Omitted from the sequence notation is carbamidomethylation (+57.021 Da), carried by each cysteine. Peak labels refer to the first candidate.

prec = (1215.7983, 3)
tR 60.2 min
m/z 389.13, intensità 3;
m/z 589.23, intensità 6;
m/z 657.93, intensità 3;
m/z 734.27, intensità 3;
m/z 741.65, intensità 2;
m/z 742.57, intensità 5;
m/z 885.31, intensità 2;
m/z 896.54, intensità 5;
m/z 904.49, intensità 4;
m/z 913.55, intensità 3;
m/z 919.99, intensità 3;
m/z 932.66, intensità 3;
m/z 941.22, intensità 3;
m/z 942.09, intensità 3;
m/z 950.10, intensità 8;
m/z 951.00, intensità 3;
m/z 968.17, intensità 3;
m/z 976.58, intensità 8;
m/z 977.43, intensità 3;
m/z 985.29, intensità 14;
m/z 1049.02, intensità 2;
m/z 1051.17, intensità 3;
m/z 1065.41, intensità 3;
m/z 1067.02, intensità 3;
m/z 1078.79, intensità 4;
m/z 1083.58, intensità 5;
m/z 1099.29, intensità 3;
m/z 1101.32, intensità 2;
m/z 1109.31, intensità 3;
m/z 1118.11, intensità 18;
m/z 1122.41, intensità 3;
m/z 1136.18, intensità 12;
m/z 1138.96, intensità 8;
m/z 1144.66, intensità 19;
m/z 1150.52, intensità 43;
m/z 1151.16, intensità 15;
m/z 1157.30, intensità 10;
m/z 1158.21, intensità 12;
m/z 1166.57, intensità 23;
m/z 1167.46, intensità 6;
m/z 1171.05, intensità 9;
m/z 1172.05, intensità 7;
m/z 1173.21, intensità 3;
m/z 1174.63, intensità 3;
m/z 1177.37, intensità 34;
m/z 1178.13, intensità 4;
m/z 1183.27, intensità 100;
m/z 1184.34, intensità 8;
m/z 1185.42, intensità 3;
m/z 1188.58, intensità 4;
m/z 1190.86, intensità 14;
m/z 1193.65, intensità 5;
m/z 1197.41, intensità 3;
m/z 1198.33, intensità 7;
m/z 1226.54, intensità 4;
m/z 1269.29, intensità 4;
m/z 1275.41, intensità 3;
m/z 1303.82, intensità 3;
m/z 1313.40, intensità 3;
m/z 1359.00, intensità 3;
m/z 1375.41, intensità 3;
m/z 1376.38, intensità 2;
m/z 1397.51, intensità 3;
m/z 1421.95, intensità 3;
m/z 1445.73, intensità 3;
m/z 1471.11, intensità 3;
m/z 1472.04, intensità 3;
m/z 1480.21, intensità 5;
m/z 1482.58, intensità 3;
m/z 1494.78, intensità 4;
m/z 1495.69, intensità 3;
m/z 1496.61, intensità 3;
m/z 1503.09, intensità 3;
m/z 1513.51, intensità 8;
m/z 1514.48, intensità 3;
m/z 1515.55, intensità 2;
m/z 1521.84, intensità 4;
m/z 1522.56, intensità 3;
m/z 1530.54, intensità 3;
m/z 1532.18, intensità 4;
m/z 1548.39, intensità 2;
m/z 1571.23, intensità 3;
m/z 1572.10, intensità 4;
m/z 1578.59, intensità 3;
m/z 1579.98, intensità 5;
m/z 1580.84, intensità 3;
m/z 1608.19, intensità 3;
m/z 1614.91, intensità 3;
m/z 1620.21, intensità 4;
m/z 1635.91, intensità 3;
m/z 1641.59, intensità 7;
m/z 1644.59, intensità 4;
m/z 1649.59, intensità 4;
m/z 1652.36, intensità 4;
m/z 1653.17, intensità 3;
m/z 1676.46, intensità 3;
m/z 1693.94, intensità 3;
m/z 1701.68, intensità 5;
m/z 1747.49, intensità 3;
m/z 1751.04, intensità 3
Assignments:
389.13: y3
589.23: y5
1109.31: y9
1375.41: y11
1676.46: y14
1747.49: y15
1067.02: y18^2
1166.57: y20^2
1313.40: b12
1513.51: b14
1641.59: b15
885.31: b16^2
950.10: b17^2
985.29: b18^2
1136.18: b21^2
1578.59: y14-98
1649.59: y15-98
1118.11: y20-98^2
1503.09: y27-98^2
1190.86: y31-18^3
976.58: b18-18^2
1480.21: b27-98^2
1530.54: b28-98^2
1644.59: b30-98^2
1158.21: y20-18^2 or y20-17^2
1183.27: precursor-98^3
1376.38: y11 isotope
1514.48: b14 isotope
Leading candidate: GQDNQDSSHQESSLQQEAGEDS[Phospho]VS[Phospho]S[Phospho]GETVELK
P(correct): 80%
Alternatives: GQDNQDSSHQESSLQQEAGEDS[Phospho]VS[Phospho]SGET[Phospho]VELK - 5%
Same sequence; the site is what is uncertain.
Protein: Oxidation resistance protein 1 (Oxr1, Q4KMM3); Protein's organism: Mus musculus; Precursor neutral mass: 3644.373 Da

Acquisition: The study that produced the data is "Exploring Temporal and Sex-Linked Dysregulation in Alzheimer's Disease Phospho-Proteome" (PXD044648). Material from Mus musculus was analysed. The sample: material: hippocampus; time: 9 months of age; extract: TiO2-enriched phosphopeptides. The peptides come from proteins digested with trypsin. The peptide ions were fragmented by CID; the mass spectrometer was LTQ Orbitrap Elite. Fragment masses are of low resolution, good to about 0.5 m/z.